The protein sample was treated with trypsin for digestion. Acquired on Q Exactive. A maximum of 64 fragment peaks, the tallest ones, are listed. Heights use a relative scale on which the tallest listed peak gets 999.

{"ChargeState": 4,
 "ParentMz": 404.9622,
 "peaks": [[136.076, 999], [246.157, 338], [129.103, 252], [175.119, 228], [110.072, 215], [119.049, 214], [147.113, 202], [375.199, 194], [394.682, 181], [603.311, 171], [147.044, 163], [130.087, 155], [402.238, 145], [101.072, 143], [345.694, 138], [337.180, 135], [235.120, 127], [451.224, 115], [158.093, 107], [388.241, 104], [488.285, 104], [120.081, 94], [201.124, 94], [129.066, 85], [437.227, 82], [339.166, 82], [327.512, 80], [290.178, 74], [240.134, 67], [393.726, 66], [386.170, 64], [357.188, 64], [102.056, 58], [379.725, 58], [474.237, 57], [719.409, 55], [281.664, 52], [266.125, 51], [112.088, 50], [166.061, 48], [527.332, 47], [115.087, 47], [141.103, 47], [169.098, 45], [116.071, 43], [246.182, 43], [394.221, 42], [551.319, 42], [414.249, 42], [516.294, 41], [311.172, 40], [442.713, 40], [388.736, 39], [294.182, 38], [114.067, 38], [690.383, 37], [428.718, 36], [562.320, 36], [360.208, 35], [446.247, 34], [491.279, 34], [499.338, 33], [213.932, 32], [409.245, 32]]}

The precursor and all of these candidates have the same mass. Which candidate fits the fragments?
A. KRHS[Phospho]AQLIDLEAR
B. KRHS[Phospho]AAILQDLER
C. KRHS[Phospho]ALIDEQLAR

Option A. Count of matched b and y ions: 7 for A, 1 for B and 2 for C.

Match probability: 99%
Matched peaks: 101.07 imm(Q), 102.06 imm(E), 110.07 imm(H), 112.09 imm(R-NH3), 158.09 y1-NH3, 175.12 y1, 246.16 y2, 281.66 b5-H3PO4++, 345.69 b6-H3PO4++, 357.19 y3-H2O, 375.20 y3, 386.17 b6-NH3++, 394.68 b6++, 402.24 b7-H3PO4++, 442.71 b7-NH3++, 451.22 b7++, 488.29 y4, 491.28 b4-H3PO4, 516.29 b9-H3PO4++, 562.32 b5-H3PO4, 603.31 y5, 690.38 b6-H3PO4